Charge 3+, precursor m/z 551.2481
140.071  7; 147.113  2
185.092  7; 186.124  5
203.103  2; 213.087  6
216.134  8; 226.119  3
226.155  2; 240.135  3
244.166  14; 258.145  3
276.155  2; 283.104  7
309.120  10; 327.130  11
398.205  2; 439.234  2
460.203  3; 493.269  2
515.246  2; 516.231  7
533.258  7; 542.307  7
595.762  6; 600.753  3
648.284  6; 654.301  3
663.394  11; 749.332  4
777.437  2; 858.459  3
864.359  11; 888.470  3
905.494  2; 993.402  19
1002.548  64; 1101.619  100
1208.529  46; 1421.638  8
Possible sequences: {"ETNVSKEDTDQEEK": "99%"}
Modifications: none | Calculated monoisotopic mass: 1650.7221 Da | Share of listed intensity explained: 36%
Identified fragments: 1208.529 y10 | 993.402 y8 | 864.359 y7 | 327.130 b3-H2O | 1421.638 y12 | 516.231 y4-NH3 | 533.258 y4 | 213.087 b2-H2O | 595.762 y10-H2O^2 | 648.284 y5 | 749.332 y6 | 258.145 y2-H2O | 654.301 y11^2 | 460.203 internal SKED | 276.155 y2 | 203.103 y3^2 | 515.246 y4-H2O | 147.113 y1

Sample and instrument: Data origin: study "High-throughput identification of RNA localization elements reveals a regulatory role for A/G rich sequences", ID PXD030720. Material from Mus musculus was analysed. Sample conditions: material: RNA pull-down eluate from differentiated neuronal cell lysate; extract: desthiobiotinylated RNA affinity purification. Peptides were produced with trypsin as the protease. The instrument used was Q Exactive HF. Processing: isotope clusters collapsed and converted to charge 1; other peaks left as measured.